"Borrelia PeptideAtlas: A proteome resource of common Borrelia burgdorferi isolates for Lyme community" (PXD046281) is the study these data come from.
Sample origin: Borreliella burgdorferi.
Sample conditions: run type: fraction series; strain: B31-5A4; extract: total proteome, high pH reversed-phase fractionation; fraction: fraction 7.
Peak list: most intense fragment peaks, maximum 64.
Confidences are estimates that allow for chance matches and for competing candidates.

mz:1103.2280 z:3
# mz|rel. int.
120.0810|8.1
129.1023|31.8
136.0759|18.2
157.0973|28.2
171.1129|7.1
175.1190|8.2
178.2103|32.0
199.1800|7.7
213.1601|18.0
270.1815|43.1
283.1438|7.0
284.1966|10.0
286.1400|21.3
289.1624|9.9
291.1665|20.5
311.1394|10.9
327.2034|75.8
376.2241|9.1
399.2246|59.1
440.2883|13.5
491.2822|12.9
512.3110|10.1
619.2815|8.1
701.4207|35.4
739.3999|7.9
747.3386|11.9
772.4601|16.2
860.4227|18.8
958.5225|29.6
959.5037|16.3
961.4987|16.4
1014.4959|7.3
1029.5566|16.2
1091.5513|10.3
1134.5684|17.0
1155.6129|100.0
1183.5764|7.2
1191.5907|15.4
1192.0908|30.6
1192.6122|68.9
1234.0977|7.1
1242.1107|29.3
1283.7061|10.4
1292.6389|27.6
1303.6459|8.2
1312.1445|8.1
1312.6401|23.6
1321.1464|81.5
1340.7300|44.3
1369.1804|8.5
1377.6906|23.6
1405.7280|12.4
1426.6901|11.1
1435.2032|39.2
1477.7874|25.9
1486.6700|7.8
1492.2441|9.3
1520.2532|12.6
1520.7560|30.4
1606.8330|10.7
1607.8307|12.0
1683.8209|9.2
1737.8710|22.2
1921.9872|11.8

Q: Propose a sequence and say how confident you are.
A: [Acetyl]-IIGIDLGTTNSC[Carbamidomethyl]VAIMEHGKPVVIQNSEGGR - confident, 99%

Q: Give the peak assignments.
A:
mz,ion
171.1129,internal IG
175.1190,y1
213.1601,internal VI
284.1966,internal IGI
286.1400,internal GID
289.1624,y3
399.2246,internal IGID
440.2883,internal VVIQ
619.2815,y6
739.3999,y14^2
747.3386,y7
860.4227,y8
961.4987,y18^2
1134.5684,y21^2
1155.6129,y11
1191.5907,y22^2
1192.0908,y22^2 iso1
1192.6122,y22^2 iso2
1242.1107,y23^2
1283.7061,y12
1292.6389,y24^2
1312.1445,y25-18^2
1312.6401,y25-17^2
1321.1464,y25^2
1340.7300,y13
1369.1804,y26-17^2
1377.6906,y26^2
1426.6901,y27-17^2
1435.2032,y27^2
1477.7874,y14
1520.2532,y29^2
1520.7560,y29^2 iso1
1606.8330,y15
1607.8307,y15 iso1
1737.8710,y16
1921.9872,y18

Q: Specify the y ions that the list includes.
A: y1, y3, y6, y7, y8, y11, y12, y13, y14, y15, y16, y18, y21, y22, y23, y24, y25, y26, y27 and y29.

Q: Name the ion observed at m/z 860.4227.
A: The peak at m/z 860.4227 belongs to y8, i.e. the last 8 residues (IQNSEGGR), charge 1+.